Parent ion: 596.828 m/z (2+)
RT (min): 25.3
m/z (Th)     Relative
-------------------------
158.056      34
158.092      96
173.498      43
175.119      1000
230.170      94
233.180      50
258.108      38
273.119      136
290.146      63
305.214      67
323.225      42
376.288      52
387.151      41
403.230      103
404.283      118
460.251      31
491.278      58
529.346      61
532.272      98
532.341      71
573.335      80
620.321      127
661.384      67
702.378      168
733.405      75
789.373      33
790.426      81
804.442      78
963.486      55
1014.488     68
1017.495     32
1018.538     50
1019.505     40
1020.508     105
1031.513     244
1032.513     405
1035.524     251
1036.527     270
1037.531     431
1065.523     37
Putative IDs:
1) [+304.2071]-VQEELDR: 80%
2) [+304.2071]-VQEEIDR: 20%
These differ only by I and L, which have the same mass.
Precursor neutral mass: 1191.641 Da
Fragment ions for the first candidate:
158.092  y1-17
175.119  y1
273.119  y2-17
290.146  y2
305.214  cleaved tag
376.288  a1
387.151  QEE internal
403.230  y3
404.283  b1
532.272  y4
532.341  b2
661.384  b3
789.373  y6
790.426  b4
1018.538  b6

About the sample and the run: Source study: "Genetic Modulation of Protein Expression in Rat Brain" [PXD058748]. Biological source: Rattus norvegicus. The sample: material: whole brain. Peptides were produced with trypsin as the protease. The fragmentation method was HCD, and the measurements were made on Orbitrap Fusion.